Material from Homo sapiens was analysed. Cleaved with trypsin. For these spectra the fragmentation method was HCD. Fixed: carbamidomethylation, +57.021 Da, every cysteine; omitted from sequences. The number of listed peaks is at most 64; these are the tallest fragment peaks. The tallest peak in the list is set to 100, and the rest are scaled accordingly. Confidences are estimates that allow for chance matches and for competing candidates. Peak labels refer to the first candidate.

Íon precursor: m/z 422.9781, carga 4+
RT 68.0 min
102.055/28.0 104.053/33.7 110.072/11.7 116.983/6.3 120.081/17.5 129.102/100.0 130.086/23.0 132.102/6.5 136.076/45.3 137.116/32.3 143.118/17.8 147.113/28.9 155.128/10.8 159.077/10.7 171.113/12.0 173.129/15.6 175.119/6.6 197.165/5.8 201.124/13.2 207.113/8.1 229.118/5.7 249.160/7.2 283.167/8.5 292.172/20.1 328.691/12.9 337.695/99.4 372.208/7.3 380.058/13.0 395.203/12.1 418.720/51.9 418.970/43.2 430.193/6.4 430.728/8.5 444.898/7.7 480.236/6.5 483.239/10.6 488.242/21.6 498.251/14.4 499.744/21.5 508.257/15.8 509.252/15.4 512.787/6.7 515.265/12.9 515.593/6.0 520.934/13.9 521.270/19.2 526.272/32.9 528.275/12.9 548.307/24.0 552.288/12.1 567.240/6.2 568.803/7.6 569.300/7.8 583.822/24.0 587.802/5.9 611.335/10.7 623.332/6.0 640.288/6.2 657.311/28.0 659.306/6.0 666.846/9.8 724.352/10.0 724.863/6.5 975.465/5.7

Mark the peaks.
E immonium: 102.055
y1-H2O: 129.102
y1-NH3: 130.086
y1: 147.113
y5-H2O++: 328.691
y5++: 337.695
parent-NH3++++: 418.720
parent-NH3++++ iso1: 418.970
internal KDAD: 430.193
y7++: 430.728
y12+++: 444.898
y13+++: 483.239
y8++: 488.242
b5-NH3: 498.251
b10-NH3++: 499.744
b10++: 508.257
y14+++: 520.934
y14+++ iso1: 521.270
internal ERIE: 528.275
y9++: 552.288
y10++: 587.802
y11++: 623.332
y12++: 666.846
y13++: 724.352
y8: 975.465

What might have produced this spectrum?
KLDSAAKDADERIEK
P(correct): 99%
Other possibilities: nothing close

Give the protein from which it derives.
Dynactin subunit 1 (DCTN1, Q14203), residues 979 to 993.

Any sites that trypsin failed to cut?
3, located after K1, K7 and R12.